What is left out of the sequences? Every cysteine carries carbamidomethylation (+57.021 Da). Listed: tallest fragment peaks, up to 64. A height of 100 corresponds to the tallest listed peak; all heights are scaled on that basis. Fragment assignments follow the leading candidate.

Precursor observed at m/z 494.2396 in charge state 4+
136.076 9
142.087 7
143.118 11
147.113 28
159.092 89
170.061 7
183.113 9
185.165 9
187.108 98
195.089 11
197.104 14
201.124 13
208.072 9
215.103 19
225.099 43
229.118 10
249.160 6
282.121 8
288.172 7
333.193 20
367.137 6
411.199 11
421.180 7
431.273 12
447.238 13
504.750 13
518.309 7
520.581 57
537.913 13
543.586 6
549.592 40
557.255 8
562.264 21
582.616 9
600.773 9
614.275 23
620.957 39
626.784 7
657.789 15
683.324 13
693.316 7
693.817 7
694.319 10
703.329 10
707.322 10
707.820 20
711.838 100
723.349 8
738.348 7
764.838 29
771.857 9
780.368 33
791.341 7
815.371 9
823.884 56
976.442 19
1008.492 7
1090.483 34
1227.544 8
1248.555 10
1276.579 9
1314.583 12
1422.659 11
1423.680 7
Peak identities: 147.113 y1, 333.193 y2, 447.238 y3, 723.349 y5, 1008.492 y7, 504.750 y7++, 562.264 y8++, 626.784 y9++, 683.324 y10++, 1422.659 y11, 711.838 y11++, 780.368 y12++, 520.581 y12+++, 823.884 y13++, 549.592 y13+++, 582.616 y14+++, 620.957 y15+++, 229.118 b2, 703.329 y11-NH3++, 771.857 y12-NH3++, 815.371 y13-NH3++, 201.124 a2, 187.108 VS internal, 195.089 HG internal, 197.104 SH-CO internal, 215.103 DV internal, 225.099 SH internal, 282.121 SHG internal, 159.092 imm W
Possible sequences:
- IDVSHGLEDREFENWK | high, 99%
Modifications: none
Monoisotopic mass: 1972.9279 Da
Organism: Gibberella zeae
Neutral mass: 1972.929 Da

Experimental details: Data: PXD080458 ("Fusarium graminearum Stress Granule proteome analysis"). In terms of species, the sample is from Fusarium graminearum. The sample: extract: stress granule-enriched fraction. Enzyme used for proteolysis: trypsin. Spectrometer: Q Exactive.